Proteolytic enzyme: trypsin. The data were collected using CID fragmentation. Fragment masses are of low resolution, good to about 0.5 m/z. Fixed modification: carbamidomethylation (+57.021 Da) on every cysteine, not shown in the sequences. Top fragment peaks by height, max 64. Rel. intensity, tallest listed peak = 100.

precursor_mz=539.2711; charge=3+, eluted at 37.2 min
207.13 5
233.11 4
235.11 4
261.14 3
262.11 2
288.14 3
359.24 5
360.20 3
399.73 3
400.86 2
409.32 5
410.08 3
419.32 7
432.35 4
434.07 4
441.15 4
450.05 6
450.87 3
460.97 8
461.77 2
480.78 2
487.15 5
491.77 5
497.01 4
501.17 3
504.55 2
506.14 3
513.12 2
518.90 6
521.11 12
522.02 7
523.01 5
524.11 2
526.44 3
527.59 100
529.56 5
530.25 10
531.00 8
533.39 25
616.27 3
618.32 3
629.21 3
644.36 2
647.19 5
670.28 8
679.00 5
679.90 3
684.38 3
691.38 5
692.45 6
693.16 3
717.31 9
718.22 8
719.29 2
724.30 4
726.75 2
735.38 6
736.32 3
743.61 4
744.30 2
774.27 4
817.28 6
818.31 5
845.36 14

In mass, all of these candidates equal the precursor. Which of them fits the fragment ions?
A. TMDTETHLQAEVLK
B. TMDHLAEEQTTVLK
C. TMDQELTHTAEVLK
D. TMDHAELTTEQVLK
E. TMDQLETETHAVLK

Best fit: D
A count of matched b and y ions gives 8 for A, 9 for B, 10 for C, 15 for D and 8 for E.

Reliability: firm
Annotation: y6 = 717.31; b2 = 233.11; precursor-H2O+++ = 533.39